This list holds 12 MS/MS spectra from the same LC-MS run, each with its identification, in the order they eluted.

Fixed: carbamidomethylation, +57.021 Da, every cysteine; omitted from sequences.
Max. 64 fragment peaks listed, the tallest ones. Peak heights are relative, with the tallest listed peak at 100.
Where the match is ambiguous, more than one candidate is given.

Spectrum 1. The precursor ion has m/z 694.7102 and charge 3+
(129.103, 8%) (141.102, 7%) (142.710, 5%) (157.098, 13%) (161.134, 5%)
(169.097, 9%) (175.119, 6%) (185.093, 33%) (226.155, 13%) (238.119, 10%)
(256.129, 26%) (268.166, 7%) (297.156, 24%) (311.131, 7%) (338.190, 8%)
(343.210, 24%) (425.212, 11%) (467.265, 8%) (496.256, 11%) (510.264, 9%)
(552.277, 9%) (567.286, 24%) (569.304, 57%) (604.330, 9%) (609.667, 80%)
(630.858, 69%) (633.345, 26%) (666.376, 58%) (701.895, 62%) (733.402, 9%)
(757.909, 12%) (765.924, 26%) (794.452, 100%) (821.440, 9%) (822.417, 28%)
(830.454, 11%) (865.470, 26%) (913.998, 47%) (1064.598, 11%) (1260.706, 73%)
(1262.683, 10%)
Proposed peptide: SPAPAQQAAPVAAQPKPEPAR (near certain)
Assigned peaks: 175.119: y1; 343.210: y3; 569.304: y5; 794.452: y7; 1260.706: y12; 630.858: y12++; 666.376: y13++; 701.895: y14++; 765.924: y15++; 865.470: y17++; 913.998: y18++; 609.667: y18+++; 633.345: y19+++; 185.093: b2; 256.129: b3; 552.277: b6; 822.417: b9; 821.440: y16-NH3++; 238.119: b3-H2O; 157.098: a2; 141.102: int(PA-CO); 169.097: int(PA); 226.155: int(PK); 268.166: int(APV); 297.156: int(PAQ); 425.212: int(PAQQ); 467.265: int(PVAAQ); 567.286: int(PAQQAA)

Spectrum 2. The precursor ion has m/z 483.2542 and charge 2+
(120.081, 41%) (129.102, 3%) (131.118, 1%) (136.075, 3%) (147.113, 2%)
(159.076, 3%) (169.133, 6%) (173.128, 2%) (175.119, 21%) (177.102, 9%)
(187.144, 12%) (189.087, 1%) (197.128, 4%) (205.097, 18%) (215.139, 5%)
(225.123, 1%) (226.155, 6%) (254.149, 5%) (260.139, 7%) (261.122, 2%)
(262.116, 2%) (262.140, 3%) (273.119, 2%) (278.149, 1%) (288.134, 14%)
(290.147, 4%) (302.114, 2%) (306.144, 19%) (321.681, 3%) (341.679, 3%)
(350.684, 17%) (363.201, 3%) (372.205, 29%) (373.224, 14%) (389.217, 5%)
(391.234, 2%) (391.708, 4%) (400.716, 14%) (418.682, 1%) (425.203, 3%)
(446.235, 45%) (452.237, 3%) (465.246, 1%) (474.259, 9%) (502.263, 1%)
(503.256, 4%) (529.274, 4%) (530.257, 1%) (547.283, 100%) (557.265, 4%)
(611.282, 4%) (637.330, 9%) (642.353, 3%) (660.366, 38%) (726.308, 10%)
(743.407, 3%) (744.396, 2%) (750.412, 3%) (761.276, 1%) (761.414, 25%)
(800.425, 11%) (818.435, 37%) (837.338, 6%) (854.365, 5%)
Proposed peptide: FGTLTGVDR (near certain)
Assigned peaks: 175.119: y1; 290.147: y2; 389.217: y3; 446.235: y4; 547.283: y5; 660.366: y6; 761.414: y7; 818.435: y8; 205.097: b2; 306.144: b3; 273.119: y2-NH3; 529.274: y5-H2O; 530.257: y5-NH3; 642.353: y6-H2O; 321.681: y6-H2O++; 743.407: y7-H2O; 372.205: y7-H2O++; 800.425: y8-H2O; 400.716: y8-H2O++; 288.134: b3-H2O; 502.263: b5-H2O; 177.102: a2; 278.149: a3; 159.076: int(GT); 187.144: int(TL-CO); 197.128: int(TL-H2O); 215.139: int(TL); 120.081: imm(F)

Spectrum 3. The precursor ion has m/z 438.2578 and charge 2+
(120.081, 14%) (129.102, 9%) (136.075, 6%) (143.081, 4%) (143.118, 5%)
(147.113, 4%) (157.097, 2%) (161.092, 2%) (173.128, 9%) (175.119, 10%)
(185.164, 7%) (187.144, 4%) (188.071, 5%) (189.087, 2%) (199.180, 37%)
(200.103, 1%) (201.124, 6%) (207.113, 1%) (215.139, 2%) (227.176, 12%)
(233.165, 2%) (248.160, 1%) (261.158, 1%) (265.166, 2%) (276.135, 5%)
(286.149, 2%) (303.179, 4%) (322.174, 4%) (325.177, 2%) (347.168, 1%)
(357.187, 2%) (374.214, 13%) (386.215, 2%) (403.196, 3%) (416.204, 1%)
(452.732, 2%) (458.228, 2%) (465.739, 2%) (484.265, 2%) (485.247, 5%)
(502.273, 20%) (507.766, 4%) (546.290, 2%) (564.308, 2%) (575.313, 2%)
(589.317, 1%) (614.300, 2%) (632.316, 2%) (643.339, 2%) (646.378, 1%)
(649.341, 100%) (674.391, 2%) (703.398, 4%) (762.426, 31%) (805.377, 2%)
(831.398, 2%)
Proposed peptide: ILFQAQR (near certain)
Assigned peaks: 175.119: y1; 303.179: y2; 374.214: y3; 502.273: y4; 649.341: y5; 325.177: y5++; 762.426: y6; 227.176: b2; 286.149: y2-NH3; 357.187: y3-NH3; 484.265: y4-H2O; 485.247: y4-NH3; 632.316: y5-NH3; 199.180: a2; 200.103: int(QA); 233.165: int(LF-CO); 261.158: int(LF); 276.135: int(FQ); 120.081: imm(F)

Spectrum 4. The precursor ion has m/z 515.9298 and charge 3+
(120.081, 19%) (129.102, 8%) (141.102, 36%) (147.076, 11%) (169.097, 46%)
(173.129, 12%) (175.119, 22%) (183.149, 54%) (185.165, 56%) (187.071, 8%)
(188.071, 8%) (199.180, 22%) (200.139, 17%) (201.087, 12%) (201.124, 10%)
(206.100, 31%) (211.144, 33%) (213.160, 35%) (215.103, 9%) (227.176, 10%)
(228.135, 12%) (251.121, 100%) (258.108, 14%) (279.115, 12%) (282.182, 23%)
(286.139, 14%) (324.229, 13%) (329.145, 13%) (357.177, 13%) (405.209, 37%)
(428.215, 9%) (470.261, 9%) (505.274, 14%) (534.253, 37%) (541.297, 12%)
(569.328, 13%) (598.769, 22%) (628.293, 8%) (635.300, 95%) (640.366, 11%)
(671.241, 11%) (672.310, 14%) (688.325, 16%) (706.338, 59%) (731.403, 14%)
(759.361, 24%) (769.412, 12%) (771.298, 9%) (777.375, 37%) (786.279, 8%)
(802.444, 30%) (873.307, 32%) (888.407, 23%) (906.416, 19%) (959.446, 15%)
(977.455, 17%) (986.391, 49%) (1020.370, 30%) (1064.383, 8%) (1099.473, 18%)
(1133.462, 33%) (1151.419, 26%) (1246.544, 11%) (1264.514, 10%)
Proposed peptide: VLVDAAAEAATETER (near certain)
Assigned peaks: 175.119: y1; 405.209: y3; 534.253: y4; 635.300: y5; 706.338: y6; 777.375: y7; 906.416: y8; 977.455: y9; 213.160: b2; 569.328: b6; 640.366: b7; 769.412: b8; 688.325: y6-H2O; 759.361: y7-H2O; 888.407: y8-H2O; 959.446: y9-H2O; 185.165: a2; 258.108: int(DAA); 286.139: int(VDA); 329.145: int(DAAA); 357.177: int(VDAA)

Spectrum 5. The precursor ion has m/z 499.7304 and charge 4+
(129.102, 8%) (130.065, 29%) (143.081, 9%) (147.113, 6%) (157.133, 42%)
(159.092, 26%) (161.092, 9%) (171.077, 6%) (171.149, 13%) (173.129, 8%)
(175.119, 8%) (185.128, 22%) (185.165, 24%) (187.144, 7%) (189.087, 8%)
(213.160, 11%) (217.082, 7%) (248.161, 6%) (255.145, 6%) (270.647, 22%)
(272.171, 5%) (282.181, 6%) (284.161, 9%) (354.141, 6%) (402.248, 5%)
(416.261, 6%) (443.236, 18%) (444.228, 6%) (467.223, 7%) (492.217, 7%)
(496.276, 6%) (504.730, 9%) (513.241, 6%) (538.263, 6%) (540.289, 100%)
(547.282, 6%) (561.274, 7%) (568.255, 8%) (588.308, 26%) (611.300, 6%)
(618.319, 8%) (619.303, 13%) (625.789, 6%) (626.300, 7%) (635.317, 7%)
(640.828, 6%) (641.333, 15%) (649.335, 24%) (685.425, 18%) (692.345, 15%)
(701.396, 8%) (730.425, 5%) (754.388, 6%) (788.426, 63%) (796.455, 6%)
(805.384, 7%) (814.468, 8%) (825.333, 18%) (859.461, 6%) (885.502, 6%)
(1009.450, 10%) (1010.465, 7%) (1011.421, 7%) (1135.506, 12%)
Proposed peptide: AISEHIQDDWCTPGNPR (near certain)
Assigned peaks: 175.119: y1; 272.171: y2; 443.236: y4; 540.289: y5; 270.647: y5++; 641.333: y6; 185.128: b2; 538.263: b5; 1009.450: b9; 255.145: y2-NH3; 157.133: a2; 354.141: int(SEH); 467.223: int(ISEH); 159.092: imm(W)

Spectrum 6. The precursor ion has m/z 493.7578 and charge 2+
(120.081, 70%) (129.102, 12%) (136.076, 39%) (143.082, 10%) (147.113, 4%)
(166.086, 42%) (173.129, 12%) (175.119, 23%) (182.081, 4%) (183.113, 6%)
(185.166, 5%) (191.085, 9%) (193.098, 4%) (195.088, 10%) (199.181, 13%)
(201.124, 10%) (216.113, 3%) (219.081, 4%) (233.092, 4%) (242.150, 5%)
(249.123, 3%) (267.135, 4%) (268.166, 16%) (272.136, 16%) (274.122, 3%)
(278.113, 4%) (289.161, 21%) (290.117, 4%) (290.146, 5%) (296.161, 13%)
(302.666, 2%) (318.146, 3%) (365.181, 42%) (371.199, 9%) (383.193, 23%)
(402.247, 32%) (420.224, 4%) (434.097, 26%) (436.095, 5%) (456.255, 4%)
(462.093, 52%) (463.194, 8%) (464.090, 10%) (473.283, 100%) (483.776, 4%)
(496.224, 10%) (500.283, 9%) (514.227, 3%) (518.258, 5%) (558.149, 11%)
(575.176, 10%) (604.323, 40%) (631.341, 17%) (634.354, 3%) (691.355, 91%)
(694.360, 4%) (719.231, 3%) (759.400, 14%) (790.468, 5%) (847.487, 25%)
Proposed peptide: [-17.0265]-QAISMAINR (near certain)
Assigned peaks: 175.119: y1; 289.161: y2; 402.247: y3; 473.283: y4; 604.323: y5; 302.666: y5++; 691.355: y6; 296.161: b3; 383.193: b4; 272.136: y2-NH3; 456.255: y4-NH3; 365.181: b4-H2O; 496.224: b5-H2O; 268.166: a3; 173.129: int(IS-CO); 183.113: int(IS-H2O); 191.085: int(SM-CO); 201.124: int(IS); 219.081: int(SM); 290.117: int(SMA)

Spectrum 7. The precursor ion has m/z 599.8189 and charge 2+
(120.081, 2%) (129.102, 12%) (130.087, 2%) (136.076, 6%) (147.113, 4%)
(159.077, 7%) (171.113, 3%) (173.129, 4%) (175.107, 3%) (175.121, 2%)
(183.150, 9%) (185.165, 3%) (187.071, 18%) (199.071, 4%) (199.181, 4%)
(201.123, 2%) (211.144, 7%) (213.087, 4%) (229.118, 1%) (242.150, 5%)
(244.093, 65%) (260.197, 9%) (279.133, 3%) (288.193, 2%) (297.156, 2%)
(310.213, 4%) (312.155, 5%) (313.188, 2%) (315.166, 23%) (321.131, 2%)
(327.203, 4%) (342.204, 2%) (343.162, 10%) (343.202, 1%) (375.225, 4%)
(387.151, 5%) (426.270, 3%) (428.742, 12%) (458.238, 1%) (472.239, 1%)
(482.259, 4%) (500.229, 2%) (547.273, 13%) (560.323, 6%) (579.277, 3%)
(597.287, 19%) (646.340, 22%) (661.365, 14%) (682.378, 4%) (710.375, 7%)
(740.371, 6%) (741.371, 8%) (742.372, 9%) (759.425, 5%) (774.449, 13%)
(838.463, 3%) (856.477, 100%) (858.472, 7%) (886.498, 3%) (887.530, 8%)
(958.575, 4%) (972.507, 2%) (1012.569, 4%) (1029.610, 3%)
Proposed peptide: DAGVPIVGDDIK (near certain)
Assigned peaks: 147.113: y1; 260.197: y2; 375.225: y3; 547.273: y5; 646.340: y6; 759.425: y7; 856.477: y8; 428.742: y8++; 1012.569: y10; 187.071: b2; 244.093: b3; 343.162: b4; 129.102: y1-H2O; 130.087: y1-NH3; 472.239: y4-H2O; 838.463: y8-H2O; 159.077: a2; 315.166: a4; 183.150: int(PI-CO); 201.123: int(DI-CO); 211.144: int(PI); 229.118: int(DI); 310.213: int(VPI); 387.151: int(VGDD); 482.259: int(PIVGD); 597.287: int(PIVGDD)

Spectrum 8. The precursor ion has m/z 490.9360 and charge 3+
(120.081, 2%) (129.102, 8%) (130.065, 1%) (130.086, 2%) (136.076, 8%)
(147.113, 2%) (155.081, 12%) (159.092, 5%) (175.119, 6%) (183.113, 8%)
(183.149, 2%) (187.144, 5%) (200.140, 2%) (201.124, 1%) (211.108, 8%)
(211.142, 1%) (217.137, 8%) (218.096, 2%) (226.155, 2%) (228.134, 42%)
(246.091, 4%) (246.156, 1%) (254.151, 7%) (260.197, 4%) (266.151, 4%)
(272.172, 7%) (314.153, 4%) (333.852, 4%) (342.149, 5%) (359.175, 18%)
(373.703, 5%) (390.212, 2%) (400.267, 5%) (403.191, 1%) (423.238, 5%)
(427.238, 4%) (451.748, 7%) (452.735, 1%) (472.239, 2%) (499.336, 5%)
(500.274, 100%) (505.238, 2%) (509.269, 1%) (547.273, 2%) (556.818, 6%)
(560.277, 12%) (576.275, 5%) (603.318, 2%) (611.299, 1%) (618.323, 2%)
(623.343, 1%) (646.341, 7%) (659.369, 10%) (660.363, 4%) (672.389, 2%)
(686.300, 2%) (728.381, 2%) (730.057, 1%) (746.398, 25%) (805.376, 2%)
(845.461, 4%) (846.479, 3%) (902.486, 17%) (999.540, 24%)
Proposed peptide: LNMIPGVSCVKPR (near certain)
Assigned peaks: 175.119: y1; 272.172: y2; 400.267: y3; 499.336: y4; 659.369: y5; 746.398: y6; 373.703: y6++; 845.461: y7; 423.238: y7++; 902.486: y8; 451.748: y8++; 999.540: y9; 500.274: y9++; 556.818: y10++; 228.134: b2; 359.175: b3; 728.381: y6-H2O; 211.108: b2-NH3; 342.149: b3-NH3; 200.140: a2; 155.081: int(PG); 183.149: int(IP-CO); 211.142: int(IP); 218.096: int(NM-CO); 226.155: int(KP); 246.091: int(NM); 254.151: int(PGV)

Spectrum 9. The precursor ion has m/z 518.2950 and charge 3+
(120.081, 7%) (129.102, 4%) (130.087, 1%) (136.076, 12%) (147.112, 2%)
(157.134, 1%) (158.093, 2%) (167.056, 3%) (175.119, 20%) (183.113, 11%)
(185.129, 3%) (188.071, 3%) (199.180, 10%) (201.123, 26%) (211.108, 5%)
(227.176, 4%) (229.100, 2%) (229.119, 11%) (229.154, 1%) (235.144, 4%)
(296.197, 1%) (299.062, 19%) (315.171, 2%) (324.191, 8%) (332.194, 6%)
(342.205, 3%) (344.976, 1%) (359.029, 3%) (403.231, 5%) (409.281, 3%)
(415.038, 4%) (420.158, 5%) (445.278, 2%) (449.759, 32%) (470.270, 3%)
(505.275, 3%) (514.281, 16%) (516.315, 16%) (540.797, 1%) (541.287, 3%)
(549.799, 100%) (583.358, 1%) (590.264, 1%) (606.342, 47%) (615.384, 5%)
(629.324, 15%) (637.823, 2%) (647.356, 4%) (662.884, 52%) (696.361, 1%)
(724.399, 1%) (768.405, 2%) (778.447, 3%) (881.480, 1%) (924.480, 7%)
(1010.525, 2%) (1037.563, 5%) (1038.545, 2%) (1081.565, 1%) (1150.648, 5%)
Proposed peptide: EVLIAELRPELDR (near certain)
Assigned peaks: 175.119: y1; 403.231: y3; 629.324: y5; 315.171: y5++; 449.759: y7++; 514.281: y8++; 549.799: y9++; 606.342: y10++; 662.884: y11++; 229.119: b2; 342.205: b3; 1150.648: b10; 158.093: y1-NH3; 768.405: y6-NH3; 881.480: y7-NH3; 1010.525: y8-NH3; 505.275: y8-H2O++; 1081.565: y9-NH3; 540.797: y9-H2O++; 541.287: y9-NH3++; 211.108: b2-H2O; 324.191: b3-H2O; 201.123: a2; 157.134: int(IA-CO); 185.129: int(IA); 199.180: int(LI-CO); 227.176: int(LI); 470.270: int(AELR)

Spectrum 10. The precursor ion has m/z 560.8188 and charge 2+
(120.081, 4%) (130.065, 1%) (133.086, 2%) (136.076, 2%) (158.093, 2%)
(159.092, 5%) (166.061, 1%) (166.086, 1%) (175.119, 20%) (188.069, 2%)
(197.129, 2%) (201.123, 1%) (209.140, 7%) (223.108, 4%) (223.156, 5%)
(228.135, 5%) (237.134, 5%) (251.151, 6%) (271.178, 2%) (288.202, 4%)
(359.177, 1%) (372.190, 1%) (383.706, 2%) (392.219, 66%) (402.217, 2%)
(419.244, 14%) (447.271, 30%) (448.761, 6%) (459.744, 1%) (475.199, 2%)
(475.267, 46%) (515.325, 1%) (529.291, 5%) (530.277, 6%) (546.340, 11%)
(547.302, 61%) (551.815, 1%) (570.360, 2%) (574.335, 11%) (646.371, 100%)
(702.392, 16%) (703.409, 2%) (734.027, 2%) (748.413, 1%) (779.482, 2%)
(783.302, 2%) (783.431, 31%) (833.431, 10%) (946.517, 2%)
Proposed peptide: [-17.0265]-QLLHVQMLR (near certain)
Assigned peaks: 175.119: y1; 288.202: y2; 419.244: y3; 547.302: y4; 646.371: y5; 783.431: y6; 392.219: y6++; 448.761: y7++; 475.267: b4; 574.335: b5; 702.392: b6; 833.431: b7; 946.517: b8; 158.093: y1-NH3; 271.178: y2-NH3; 402.217: y3-NH3; 529.291: y4-H2O; 530.277: y4-NH3; 383.706: y6-NH3++; 197.129: a2; 447.271: a4; 546.340: a5; 551.815: parent-H2O++; 209.140: int(HV-CO); 223.156: int(LH-CO); 228.135: int(VQ); 237.134: int(HV); 251.151: int(LH); 359.177: int(VQM)

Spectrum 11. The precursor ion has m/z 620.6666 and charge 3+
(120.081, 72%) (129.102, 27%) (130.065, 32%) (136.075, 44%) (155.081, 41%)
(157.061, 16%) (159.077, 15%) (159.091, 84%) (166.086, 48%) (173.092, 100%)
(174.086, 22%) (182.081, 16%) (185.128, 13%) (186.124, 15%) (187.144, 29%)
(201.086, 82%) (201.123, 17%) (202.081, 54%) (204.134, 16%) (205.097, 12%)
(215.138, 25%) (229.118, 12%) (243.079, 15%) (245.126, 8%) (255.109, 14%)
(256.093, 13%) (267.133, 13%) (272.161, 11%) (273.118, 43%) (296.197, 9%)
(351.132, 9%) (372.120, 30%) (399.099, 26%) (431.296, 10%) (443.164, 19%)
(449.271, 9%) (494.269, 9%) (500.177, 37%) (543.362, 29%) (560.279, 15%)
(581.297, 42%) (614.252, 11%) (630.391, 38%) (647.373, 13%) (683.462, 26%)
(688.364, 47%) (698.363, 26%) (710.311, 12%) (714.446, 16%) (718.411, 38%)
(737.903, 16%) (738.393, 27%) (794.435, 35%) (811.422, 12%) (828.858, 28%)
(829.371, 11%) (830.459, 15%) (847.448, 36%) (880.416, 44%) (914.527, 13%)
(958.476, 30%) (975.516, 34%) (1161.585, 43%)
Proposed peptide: NSALVTIWQEATDKVGK (near certain)
Assigned peaks: 204.134: y2; 431.296: y4; 647.373: y6; 718.411: y7; 847.448: y8; 975.516: y9; 1161.585: y10; 581.297: y10++; 688.364: y12++; 737.903: y13++; 794.435: y14++; 202.081: b2; 273.118: b3; 129.102: y1-H2O; 186.124: y2-H2O; 958.476: y9-NH3; 255.109: b3-H2O; 256.093: b3-NH3; 174.086: a2; 245.126: a3; 272.161: int(SAL); 159.091: imm(W)

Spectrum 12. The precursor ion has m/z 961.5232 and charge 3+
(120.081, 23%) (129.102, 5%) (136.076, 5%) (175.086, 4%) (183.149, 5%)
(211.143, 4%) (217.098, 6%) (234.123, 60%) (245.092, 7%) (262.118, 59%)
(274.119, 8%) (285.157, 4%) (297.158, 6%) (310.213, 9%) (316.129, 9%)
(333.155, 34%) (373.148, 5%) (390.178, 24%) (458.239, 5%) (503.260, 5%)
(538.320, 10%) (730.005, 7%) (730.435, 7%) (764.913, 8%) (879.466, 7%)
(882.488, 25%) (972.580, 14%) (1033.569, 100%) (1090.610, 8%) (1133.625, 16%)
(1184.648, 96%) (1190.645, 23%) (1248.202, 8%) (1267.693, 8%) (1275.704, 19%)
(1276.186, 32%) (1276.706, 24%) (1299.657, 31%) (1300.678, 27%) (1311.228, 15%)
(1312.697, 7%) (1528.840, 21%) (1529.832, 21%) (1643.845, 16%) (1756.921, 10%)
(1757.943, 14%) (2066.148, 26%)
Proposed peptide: NFAGLNSIPLVLDTKDPDEIVETLIR (near certain)
Assigned peaks: 730.435: y6; 972.580: y8; 1184.648: y10; 1299.657: y11; 1528.840: y13; 764.913: y13++; 1643.845: y14; 1756.921: y15; 2066.148: y18; 1033.569: y18++; 1133.625: y20++; 1190.645: y21++; 1275.704: y23++; 1311.228: y24++; 262.118: b2; 333.155: b3; 390.178: b4; 503.260: b5; 245.092: b2-NH3; 316.129: b3-NH3; 373.148: b4-NH3; 234.123: a2; 183.149: int(IP-CO); 211.143: int(IP); 285.157: int(GLN); 310.213: int(PLV); 538.320: int(PLVLD); 120.081: imm(F); 1529.832: y13 13C

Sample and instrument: enzyme=trypsin. The peptide ions were fragmented by HCD; the mass spectrometer was Q Exactive.